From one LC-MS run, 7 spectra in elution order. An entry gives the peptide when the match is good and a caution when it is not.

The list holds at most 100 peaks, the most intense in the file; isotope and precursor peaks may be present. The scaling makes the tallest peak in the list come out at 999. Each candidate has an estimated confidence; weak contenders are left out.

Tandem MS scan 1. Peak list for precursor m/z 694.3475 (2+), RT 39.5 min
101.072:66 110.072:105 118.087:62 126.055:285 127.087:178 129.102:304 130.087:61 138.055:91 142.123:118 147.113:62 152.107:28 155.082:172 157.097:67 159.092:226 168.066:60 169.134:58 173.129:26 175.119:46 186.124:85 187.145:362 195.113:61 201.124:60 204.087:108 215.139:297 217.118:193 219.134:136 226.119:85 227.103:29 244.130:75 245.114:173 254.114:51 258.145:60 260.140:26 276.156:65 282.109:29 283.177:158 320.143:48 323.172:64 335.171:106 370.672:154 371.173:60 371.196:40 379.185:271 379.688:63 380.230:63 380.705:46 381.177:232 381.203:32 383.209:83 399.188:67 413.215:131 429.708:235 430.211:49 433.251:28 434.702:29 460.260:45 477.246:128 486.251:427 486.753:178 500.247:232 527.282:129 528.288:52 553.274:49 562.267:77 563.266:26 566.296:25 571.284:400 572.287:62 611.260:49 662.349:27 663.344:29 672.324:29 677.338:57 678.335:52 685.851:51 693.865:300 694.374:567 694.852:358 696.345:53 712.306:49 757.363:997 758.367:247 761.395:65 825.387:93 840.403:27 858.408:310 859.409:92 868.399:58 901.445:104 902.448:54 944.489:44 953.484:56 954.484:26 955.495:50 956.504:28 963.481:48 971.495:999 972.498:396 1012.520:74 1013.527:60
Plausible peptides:
- [Acetyl]-M[Oxidation]ARLTWASHEK (prob. 0.99)
Chemical formula: C60H94N18O18S
Calculated mass: 1386.6714 Da
Protein match: Protein S100-A9 (S100A9, P06702)
Order taken from the database: M1-R3
Assigned peaks:
imm H	110.072
y1-H2O+	129.102
y1-NH3+	130.087
y1+	147.113
imm W	159.092
int(LT-CO)	187.145
int(LT)	215.139
y2-H2O+	258.145
y2+	276.156
y6-NH3++	370.672
y6-NH3++ M+1	371.173
y6++	379.185
y6++ M+1	379.688
y3+	413.215
y7++	429.708
y7++ M+1	430.211
y8-H2O++	477.246
y8++	486.251
y8++ M+1	486.753
y4+	500.247
y5-H2O+	553.274
y5+	571.284
y5+ M+1	572.287
prec-CH4SO++	662.349
y6+	757.363
y6+ M+1	758.367
y7-H2O+	840.403
y7+	858.408
y7+ M+1	859.409
y8-H2O+	953.484
y8-H2O+ M+1	954.484
y8+	971.495
y8+ M+1	972.498

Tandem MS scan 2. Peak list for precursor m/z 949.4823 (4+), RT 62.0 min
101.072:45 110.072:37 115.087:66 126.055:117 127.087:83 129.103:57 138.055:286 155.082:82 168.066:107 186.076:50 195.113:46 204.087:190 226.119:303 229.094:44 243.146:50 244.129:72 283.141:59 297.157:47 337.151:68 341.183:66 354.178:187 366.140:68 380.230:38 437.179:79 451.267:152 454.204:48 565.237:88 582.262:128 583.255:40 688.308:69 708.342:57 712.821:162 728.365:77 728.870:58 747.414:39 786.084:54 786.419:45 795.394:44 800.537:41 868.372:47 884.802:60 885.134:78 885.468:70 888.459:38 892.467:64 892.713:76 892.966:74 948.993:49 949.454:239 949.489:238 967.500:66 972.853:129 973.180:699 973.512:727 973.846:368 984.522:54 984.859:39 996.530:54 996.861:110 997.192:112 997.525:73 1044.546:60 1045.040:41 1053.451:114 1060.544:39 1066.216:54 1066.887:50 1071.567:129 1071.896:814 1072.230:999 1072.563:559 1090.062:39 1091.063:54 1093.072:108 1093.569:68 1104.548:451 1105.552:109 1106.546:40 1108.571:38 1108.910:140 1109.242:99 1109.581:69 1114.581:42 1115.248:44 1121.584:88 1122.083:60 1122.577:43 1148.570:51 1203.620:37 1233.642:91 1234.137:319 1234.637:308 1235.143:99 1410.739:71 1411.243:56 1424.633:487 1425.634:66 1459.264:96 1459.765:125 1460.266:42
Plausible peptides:
- GGNPQQPQAPPAGKPQGPPPPPQ[Deamidated]GGRPPRPAQGQQPPQ (prob. 0.30)
- GGNPQQPQAPPAGKPQGPPPPPQGGRPPRPAQ[Deamidated]GQQPPQ (prob. 0.20)
- GGNPQQPQAPPAGKPQGPPPPPQGGRPPRPAQGQ[Deamidated]QPPQ (prob. 0.20)
- GGNPQQPQAPPAGKPQGPPPPPQGGRPPRPAQGQQ[Deamidated]PPQ (prob. 0.20)
These differ only in where the modification sits.
Protein match: Basic salivary proline-rich protein 4 (PRB4, P10163)
Assigned peaks (best match):
imm Q	101.072
int(GP-CO)	127.087
int(GP)	155.082
int(PP)	195.113
y2-H2O+	226.119
b3+	229.094
y2+	244.129
int(PQG)	283.141
int(PQA)	297.157
y3+	341.183
int(PQQ)	354.178
b5-NH3+	437.179
int(PPAGK)	451.267
b5+	454.204
b6-NH3+	565.237
b6+	582.262
y26+++	884.802
y26+++ M+1	885.134
y26+++ M+2	885.468
y35++++	892.467
y35++++ M+1	892.713
y35++++ M+2	892.966
prec++++	949.489
y29+++	973.180
y29+++ M+1	973.512
y29+++ M+2	973.846
y30+++	996.861
y30+++ M+1	997.192
y30+++ M+2	997.525
y20++	1044.546
y20++ M+1	1045.040
b33+++	1066.887
y32+++	1071.896
y32+++ M+1	1072.230
y32+++ M+2	1072.563
y21++	1093.072
y21++ M+1	1093.569
b23-NH3++	1104.548
y33+++	1114.581
y22++	1121.584
y22++ M+1	1122.083
y22++ M+2	1122.577
y11+	1203.620
y24++	1234.137
y24++ M+1	1234.637
y24++ M+2	1235.143
y28++	1410.739
y28++ M+1	1411.243
y29++	1459.264
y29++ M+1	1459.765
y29++ M+2	1460.266

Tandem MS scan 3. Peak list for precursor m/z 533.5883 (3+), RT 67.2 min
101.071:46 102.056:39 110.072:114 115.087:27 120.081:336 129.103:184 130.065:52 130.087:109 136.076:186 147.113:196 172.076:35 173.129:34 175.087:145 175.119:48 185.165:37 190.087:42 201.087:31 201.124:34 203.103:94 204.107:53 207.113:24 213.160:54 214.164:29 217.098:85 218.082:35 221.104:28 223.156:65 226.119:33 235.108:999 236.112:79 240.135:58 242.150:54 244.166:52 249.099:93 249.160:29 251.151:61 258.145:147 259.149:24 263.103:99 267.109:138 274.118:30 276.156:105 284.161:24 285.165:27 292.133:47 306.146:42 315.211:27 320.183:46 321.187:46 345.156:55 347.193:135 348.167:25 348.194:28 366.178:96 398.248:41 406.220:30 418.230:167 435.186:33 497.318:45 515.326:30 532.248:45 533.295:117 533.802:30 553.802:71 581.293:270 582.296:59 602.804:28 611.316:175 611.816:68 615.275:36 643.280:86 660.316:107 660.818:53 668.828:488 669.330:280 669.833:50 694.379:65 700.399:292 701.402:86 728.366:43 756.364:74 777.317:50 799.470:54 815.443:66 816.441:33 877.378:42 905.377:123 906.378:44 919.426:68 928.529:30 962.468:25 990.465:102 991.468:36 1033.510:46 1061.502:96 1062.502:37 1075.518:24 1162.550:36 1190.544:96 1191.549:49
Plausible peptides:
- DFDDRQQIYAAEK (prob. 0.99)
Chemical formula: C69H103N19O25
Calculated mass: 1597.7372 Da
Protein match: Desmoplakin (DSP, P15924)
Order taken from the database: D1-F2, R5-Q6
Assigned peaks:
imm Q	101.071
imm E	102.056
imm F	120.081
y1-H2O+	129.103
y1-NH3+	130.087
imm Y	136.076
y1+	147.113
int(AE)	201.087
a2+	235.108
a2+ M+1	236.112
int(QI)	242.150
y2-H2O+	258.145
y2-H2O+ M+1	259.149
b2+	263.103
y2+	276.156
int(YAA)	306.146
y3+	347.193
int(IYA)	348.194
y4+	418.230
int(YAAE)	435.186
y9++	553.802
y5+	581.293
y5+ M+1	582.296
y10-NH3++	602.804
y10++	611.316
y10++ M+1	611.816
y11-NH3++	660.316
y11-NH3++ M+1	660.818
y11++	668.828
y11++ M+1	669.330
y11++ M+2	669.833
y6+	694.379
b6+	777.317
a7+	877.378
b7+	905.377
b7+ M+1	906.378

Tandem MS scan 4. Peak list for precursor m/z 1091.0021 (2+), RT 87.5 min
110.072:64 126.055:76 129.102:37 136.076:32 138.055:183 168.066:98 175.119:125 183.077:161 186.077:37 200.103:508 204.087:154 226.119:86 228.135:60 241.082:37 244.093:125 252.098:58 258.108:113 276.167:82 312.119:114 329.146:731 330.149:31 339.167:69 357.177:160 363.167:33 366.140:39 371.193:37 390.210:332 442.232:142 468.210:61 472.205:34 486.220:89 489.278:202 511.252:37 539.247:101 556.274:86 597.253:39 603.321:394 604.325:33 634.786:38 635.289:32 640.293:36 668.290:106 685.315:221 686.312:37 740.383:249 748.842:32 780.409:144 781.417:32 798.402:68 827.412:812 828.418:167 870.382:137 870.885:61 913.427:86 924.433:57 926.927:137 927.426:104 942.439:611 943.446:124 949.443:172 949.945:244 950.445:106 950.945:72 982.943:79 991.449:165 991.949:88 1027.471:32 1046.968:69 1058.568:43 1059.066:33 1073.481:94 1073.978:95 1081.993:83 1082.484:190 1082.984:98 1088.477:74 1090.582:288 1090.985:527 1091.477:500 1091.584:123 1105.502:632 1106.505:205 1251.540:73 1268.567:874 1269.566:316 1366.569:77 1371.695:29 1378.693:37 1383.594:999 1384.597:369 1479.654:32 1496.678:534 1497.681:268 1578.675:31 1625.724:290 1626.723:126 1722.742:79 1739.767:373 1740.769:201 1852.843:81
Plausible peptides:
- AQELNELDYYDSHNVNTR (prob. 0.99)
Chemical formula: C92H137N27O35
Calculated mass: 2179.9770 Da
Protein match: Alpha-actinin-4 (ACTN4, O43707)
Order taken from the database: A1-Q2
Assigned peaks:
imm H	110.072
imm Y	136.076
y1+	175.119
b2-NH3+	183.077
b2+	200.103
int(LN)	228.135
int(NE)	244.093
int(QE)	258.108
y2+	276.167
b3-NH3+	312.119
b3+	329.146
b3+ M+1	330.149
int(ELN-H2O)	339.167
int(ELN)	357.177
int(QEL)	371.193
y3+	390.210
b4+	442.232
int(NELD)	472.205
int(ELNE)	486.220
y4+	489.278
b5-NH3+	539.247
b5+	556.274
y5+	603.321
y5+ M+1	604.325
y10++	634.786
y10++ M+1	635.289
b6-NH3+	668.290
b6+	685.315
b6+ M+1	686.312
y6+	740.383
y12++	748.842
b7+	798.402
y7+	827.412
y7+ M+1	828.418
y14++	870.382
y14++ M+1	870.885
b8+	913.427
y8-H2O+	924.433
y15++	926.927
y15++ M+1	927.426
y8+	942.439
y8+ M+1	943.446
y16-NH3++	982.943
y16++	991.449
y16++ M+1	991.949
y17-NH3++	1046.968
prec-H2O++	1081.993
prec-NH3++	1082.484
prec-NH3++ M+1	1082.984
y9-NH3+	1088.477
y9+	1105.502
y9+ M+1	1106.505
y10-NH3+	1251.540
y10+	1268.567
y10+ M+1	1269.566
y11-NH3+	1366.569
y11+	1383.594
y11+ M+1	1384.597
y12-NH3+	1479.654
y12+	1496.678
y12+ M+1	1497.681
b13+	1578.675
y13+	1625.724
y13+ M+1	1626.723
y14-NH3+	1722.742
y14+	1739.767
y14+ M+1	1740.769
y15+	1852.843

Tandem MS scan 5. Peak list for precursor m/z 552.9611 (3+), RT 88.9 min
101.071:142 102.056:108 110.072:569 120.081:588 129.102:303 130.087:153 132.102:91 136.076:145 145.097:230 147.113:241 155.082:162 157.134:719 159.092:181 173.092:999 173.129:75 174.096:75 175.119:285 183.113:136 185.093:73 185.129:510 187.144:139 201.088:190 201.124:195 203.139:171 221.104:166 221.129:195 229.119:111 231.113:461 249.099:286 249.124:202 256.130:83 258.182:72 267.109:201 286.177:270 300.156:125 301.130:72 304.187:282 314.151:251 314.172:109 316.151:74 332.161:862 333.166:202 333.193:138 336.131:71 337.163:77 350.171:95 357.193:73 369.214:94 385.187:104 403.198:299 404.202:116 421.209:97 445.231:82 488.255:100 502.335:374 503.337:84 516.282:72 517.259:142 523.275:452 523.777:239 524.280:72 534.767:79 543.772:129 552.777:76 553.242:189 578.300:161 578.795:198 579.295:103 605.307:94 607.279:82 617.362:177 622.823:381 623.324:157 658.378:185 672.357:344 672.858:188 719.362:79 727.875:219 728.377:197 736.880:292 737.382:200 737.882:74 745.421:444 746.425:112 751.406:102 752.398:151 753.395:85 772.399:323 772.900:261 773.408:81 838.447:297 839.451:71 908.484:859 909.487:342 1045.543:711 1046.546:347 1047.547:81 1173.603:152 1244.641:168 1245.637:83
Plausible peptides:
- LAEVAQHYQDTLIR (prob. 0.99)
Chemical formula: C73H117N21O23
Calculated mass: 1655.8631 Da
Protein match: Ras GTPase-activating-like protein IQGAP1 (IQGAP1, P46940)
Order taken from the database: T11-I13
Assigned peaks:
imm Q	101.071
imm E	102.056
imm H	110.072
imm Y	136.076
a2+	157.134
int(AE-CO)	173.092
int(AE-CO) M+1	174.096
y1+	175.119
b2+	185.129
int(AE)	201.088
int(EV-CO)	201.124
int(EV)	229.119
a3+	286.177
int(AEV)	300.156
int(HY)	301.130
b3+	314.172
int(AQH)	337.163
y4+	502.335
y4+ M+1	503.337
y8++	523.275
y8++ M+1	523.777
y8++ M+2	524.280
y9-H2O++	578.300
y9-NH3++	578.795
y9-NH3++ M+1	579.295
y5+	617.362
y10++	622.823
y10++ M+1	623.324
y11++	672.357
y11++ M+1	672.858
y12-H2O++	727.875
y12-H2O++ M+1	728.377
y12++	736.880
y12++ M+1	737.382
y12++ M+2	737.882
y6+	745.421
y6+ M+1	746.425
y13++	772.399
y13++ M+1	772.900
y13++ M+2	773.408
y7+	908.484
y7+ M+1	909.487
y8+	1045.543
y8+ M+1	1046.546
y8+ M+2	1047.547
y9+	1173.603
y10+	1244.641
y10+ M+1	1245.637

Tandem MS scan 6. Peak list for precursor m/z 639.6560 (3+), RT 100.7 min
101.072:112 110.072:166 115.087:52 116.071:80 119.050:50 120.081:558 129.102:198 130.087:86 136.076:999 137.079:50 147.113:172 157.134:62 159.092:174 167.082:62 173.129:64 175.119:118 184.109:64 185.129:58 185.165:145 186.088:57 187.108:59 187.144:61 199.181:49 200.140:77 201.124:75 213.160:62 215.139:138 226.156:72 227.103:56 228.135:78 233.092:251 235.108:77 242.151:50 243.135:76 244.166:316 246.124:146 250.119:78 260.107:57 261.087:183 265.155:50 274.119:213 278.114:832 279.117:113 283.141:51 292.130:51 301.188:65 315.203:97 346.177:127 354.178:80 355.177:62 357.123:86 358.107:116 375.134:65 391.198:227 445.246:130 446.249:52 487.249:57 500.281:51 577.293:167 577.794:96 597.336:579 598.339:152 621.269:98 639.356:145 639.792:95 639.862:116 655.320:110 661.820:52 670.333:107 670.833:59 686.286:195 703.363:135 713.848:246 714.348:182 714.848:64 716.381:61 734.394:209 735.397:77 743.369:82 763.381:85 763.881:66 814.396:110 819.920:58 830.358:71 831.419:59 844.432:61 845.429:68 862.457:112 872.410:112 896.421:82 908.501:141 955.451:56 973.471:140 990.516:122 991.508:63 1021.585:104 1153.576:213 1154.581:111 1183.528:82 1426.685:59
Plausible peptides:
- YNLVSWYQ[Deamidated]QHPGKAPK (prob. 0.25)
- YNLVSWYQQ[Deamidated]HPGKAPK (prob. 0.20)
- another sequence or form (prob. 0.55)
These differ only in where the modification sits.
Assigned peaks (best match):
imm Q	101.072
imm H	110.072
y1-H2O+	129.102
y1-NH3+	130.087
imm Y	136.076
imm Y M+1	137.079
y1+	147.113
imm W	159.092
y2-H2O+	226.156
y5-NH3++	242.151
y2+	244.166
a2+	250.119
b2-H2O+	260.107
b2-NH3+	261.087
b2+	278.114
b2+ M+1	279.117
y3+	315.203
b3+	391.198
b6+	763.381

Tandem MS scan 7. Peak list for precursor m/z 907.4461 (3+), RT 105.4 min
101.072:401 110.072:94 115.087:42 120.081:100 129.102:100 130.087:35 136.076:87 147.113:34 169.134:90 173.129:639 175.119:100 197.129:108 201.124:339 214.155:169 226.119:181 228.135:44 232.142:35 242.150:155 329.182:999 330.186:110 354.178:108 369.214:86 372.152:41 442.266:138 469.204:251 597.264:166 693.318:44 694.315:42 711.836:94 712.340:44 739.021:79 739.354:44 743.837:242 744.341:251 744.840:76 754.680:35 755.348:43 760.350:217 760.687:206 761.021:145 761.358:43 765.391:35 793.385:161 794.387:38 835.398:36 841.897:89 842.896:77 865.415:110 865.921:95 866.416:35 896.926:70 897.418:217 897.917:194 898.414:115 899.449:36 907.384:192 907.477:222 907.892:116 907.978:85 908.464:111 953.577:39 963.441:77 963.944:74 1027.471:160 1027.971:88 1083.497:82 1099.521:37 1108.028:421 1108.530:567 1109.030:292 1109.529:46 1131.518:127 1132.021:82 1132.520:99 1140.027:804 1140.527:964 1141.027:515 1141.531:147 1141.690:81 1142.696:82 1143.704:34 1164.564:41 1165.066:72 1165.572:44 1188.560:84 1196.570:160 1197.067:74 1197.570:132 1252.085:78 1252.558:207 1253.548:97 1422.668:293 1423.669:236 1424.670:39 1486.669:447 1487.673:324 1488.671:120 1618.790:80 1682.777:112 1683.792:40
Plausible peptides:
- TVQLPQQDQPVPHGTQC[Carbamidomethyl]LAM[Oxidation]GWGR (prob. 0.99)
Chemical formula: C116H182N36O36S2
Calculated mass: 2719.2959 Da
Protein match: Myeloblastin (PRTN3, P24158)
Order taken from the database: T1-V2, P5-Q6, D8-Q9, P10-V11, P12-H13, G14-L18, A19-W22
Assigned peaks:
imm Q	101.072
imm H	110.072
int(PV-CO)	169.134
a2+	173.129
y1+	175.119
int(PV)	197.129
b2+	201.124
int(QL-CO)	214.155
int(PQ)	226.119
int(VQ)	228.135
y2+	232.142
int(QL)	242.150
b3+	329.182
b3+ M+1	330.186
int(PQQ)	354.178
int(QQD)	372.152
b4+	442.266
int(PQQD)	469.204
int(PQQDQ)	597.264
y6+	693.318
int(PQQDQP)	694.315
y13-CH4SO++	711.836
y13-CH4SO++ M+1	712.340
y13++	743.837
y13++ M+1	744.341
y13++ M+2	744.840
y15++	841.897
y16-H2O++	896.926
y16-NH3++	897.418
y16-NH3++ M+1	897.917
y16-NH3++ M+2	898.414
y17++	963.441
y17++ M+1	963.944
y18++	1027.471
y18++ M+1	1027.971
y20-CH4SO++	1108.028
y20-CH4SO++ M+1	1108.530
y20-CH4SO++ M+2	1109.030
y20-CH4SO++ M+3	1109.529
y20-NH3++	1131.518
y20-NH3++ M+1	1132.021
y20-NH3++ M+2	1132.520
y20++	1140.027
y20++ M+1	1140.527
y20++ M+2	1141.027
y20++ M+3	1141.531
y21-CH4SO++	1164.564
y21-CH4SO++ M+1	1165.066
y21-CH4SO++ M+2	1165.572
y11-CH4SO+	1188.560
y21++	1196.570
y21++ M+1	1197.067
y21++ M+2	1197.570
y22-NH3++	1252.085
y11+	1252.558
y13-CH4SO+	1422.668
y13-CH4SO+ M+1	1423.669
y13-CH4SO+ M+2	1424.670
y13+	1486.669
y13+ M+1	1487.673
y13+ M+2	1488.671
y15-CH4SO+	1618.790
y15+	1682.777
y15+ M+1	1683.792

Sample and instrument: The sample was prepared from Homo sapiens. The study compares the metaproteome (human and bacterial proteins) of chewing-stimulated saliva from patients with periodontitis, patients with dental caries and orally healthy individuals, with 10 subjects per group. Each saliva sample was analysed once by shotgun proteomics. Fragmentation was done with HCD.